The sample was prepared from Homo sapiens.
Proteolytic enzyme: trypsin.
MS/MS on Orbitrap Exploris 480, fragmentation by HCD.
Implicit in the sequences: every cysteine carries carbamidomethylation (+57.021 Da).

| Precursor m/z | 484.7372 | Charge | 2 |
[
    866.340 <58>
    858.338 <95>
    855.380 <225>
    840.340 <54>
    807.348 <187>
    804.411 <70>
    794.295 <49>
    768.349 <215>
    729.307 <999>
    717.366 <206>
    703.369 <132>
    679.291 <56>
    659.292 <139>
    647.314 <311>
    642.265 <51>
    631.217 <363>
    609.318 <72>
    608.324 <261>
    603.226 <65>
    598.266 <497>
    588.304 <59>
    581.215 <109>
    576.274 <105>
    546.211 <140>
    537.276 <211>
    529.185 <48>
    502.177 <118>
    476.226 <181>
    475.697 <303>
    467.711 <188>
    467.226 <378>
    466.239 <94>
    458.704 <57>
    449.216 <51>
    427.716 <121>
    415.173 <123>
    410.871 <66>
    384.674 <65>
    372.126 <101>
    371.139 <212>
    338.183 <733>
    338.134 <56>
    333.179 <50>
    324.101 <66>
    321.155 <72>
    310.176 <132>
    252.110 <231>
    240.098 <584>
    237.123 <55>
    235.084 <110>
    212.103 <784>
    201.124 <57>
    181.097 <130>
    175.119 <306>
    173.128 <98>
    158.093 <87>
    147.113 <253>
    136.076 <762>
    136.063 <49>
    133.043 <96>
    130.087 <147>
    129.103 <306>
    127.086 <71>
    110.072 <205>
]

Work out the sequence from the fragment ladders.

The precursor at m/z 484.7372, charge 2+, has a neutral mass of 967.460 Da.

The y series is read from the C-terminus and starts from water plus a proton (19.018):
y1 147.113: +128.095 = K
y2 310.176: +163.063 = Y
y? 717.366: +407.190 = residues left unassigned
From the final y ion to the whole peptide (MH+): 251.10 = a gap that may be H + N (this step gives no order)

b series (read from the N-terminus; start 1.007, a proton):
b2 252.110: +251.103 = a gap that may be H + N (this step gives no order)
b3 415.173: +163.063 = Y
b4 546.211: +131.038 = M
b5 659.292: +113.081 = L/I
Step from the last b ion to MH+ less water: 291.16 = a gap that may be K + Y (this step gives no order)

Together the steps give <251.103>YMLYK, with each open stretch written as its mass. Mass does not tell L from I, so L stands for either.

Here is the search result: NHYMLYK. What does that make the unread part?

- NH: calculated 251.102, observed 251.103
The peptide's calculated mass is 967.459 Da.

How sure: 99%
Ions assigned: y1 at 147.113; y2 at 310.176; y5 at 717.366; y6(2+) at 427.716; b2 at 252.110; b3 at 415.173; b4 at 546.211; b5 at 659.292; y1-H2O at 129.103; y1-NH3 at 130.087; y4-NH3 at 537.276; b2-NH3 at 235.084; b4-NH3 at 529.185; b5-NH3 at 642.265; precursor-NH3(2+) at 476.226; imm. H at 110.072; imm. Y at 136.076
Apparently also in the isolation window: YCAGWADK/2 at m/z 485.71, with b2 at 324.101; y3 at 333.179; y5 at 576.274; y6 at 647.314; y7 at 807.348